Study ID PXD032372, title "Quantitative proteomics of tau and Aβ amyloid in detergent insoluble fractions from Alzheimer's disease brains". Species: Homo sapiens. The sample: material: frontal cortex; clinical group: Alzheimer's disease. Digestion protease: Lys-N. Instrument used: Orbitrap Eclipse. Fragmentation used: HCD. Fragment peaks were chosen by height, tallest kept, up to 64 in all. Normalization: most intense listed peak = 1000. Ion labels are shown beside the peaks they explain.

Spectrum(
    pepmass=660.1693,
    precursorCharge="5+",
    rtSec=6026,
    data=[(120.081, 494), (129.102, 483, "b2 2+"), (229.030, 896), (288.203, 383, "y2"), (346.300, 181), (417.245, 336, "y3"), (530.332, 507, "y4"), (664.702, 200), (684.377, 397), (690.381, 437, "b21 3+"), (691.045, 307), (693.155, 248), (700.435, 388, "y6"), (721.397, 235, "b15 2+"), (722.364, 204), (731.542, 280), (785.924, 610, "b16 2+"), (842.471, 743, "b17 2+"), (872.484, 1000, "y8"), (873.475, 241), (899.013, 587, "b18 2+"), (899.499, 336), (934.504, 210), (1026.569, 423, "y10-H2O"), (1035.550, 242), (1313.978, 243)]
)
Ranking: {"KKAAIISAEGDSKAAELIANSLATAGDGLIELR": "strong"}
Molecular formula: C142H246N40O49 | Monoisotopic mass: 3295.7987 Da | Error: +3.4 ppm | Cleavages seen: 11 of 32 | From protein: Prohibitin 1 (PHB1, P35232)